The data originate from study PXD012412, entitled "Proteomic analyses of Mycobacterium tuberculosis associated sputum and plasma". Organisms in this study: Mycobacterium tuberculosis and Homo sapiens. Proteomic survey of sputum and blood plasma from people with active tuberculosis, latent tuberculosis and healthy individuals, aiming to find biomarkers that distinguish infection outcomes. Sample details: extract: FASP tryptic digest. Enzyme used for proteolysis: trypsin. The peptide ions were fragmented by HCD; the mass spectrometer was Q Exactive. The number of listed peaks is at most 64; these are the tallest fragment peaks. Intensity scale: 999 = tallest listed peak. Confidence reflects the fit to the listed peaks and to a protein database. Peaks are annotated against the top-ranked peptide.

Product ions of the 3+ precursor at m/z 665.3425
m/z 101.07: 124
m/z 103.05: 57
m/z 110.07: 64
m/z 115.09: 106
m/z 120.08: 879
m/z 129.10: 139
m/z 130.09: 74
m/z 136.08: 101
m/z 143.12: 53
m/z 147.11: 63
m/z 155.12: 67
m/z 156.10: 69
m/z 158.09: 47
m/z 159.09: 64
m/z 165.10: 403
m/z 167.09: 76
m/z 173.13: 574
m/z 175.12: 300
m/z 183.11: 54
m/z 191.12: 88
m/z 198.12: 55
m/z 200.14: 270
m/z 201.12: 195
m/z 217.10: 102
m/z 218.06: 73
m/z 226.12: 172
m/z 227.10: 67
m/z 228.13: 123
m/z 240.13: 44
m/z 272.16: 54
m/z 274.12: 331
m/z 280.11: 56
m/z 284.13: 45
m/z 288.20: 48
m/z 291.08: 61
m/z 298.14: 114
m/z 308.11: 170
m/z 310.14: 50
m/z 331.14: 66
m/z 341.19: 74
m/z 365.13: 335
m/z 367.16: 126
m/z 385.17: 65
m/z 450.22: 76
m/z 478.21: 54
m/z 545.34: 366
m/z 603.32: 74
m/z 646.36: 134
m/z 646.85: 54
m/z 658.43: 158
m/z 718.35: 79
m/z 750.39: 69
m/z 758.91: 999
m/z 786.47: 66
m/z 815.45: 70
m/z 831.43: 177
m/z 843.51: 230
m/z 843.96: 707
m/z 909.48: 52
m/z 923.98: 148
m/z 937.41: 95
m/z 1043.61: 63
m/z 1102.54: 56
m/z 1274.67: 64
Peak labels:
y1 +R: 175.12
y2 +L: 288.20
y5 +GTV: 545.34
y6 +L: 658.43
y7 +Q: 786.47
y8 +G: 843.51
y10 +TV: 1043.61
y12²⁺ +PE(na): 646.36
y14²⁺ +PQ: 758.91
y15²⁺ +L: 815.45
y16²⁺ +G: 843.96
y17²⁺ +C(cam): 923.98
b2 +FC(cam): 308.11
b3 +G: 365.13
b4 +L: 478.21
y1-NH3: 158.09
y12-NH3: 1274.67
y14-NH3²⁺: 750.39
a2: 280.11
a4: 450.22
internal TV-CO: 173.13
internal TV-H2O: 183.11
internal PQ-CO: 198.12
internal TV: 201.12
internal C(cam)G: 218.06
internal PQ: 226.12
internal LGT: 272.16
internal C(cam)GL: 331.14
Q immonium: 101.07
F immonium: 120.08
Suggested sequence: FC(cam)GLPQPETVGQLGTVLR with a sodium ion in place of a proton (+21.982 Da) (unlocalised) (very likely, 90%)
Protein's organism: Homo sapiens